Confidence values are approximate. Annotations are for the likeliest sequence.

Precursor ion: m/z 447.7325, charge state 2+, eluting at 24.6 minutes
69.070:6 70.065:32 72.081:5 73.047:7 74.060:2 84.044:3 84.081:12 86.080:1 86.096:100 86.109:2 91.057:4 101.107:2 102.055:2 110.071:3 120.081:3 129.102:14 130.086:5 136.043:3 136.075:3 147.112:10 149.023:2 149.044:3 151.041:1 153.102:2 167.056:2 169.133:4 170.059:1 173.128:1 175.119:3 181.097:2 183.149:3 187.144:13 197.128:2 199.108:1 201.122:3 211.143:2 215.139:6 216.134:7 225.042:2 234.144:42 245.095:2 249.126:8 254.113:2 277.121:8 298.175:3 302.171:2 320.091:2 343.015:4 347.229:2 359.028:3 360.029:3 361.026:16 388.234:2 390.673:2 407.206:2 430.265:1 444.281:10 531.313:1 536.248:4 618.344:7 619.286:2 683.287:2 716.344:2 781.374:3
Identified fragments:
- Imm-P, 70.065
- Imm-K-17, 84.081
- Imm-L/I, 86.096
- Imm-K, 101.107
- y(1)-18, 129.102
- y(1)-17, 130.086
- y(1), 147.112
- LS-28 internal, 173.128
- PL-28 internal, 183.149
- LS internal, 201.122
- PL internal, 211.143
- y(2)-18, 216.134
- y(2), 234.144
- a(2), 249.126
- b(2), 277.121
- SPL internal, 298.175
- y(3), 347.229
- y(4), 444.281
- y(5), 531.313
- y(6), 618.344
- y(7), 781.374
First choice: IM(+31.99)SSPLSK, probability 90%
Elemental formula: C37H67N9O14S
Calculated mass: 893.4528 Da
Share of listed intensity explained: 66%
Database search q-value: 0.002
Order not shown by the fragments: none

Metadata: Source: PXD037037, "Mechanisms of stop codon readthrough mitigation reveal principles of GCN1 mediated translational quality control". The study covers Caenorhabditis elegans and Homo sapiens. The proteins had been digested by trypsin. Measured on Q Exactive HF (HCD).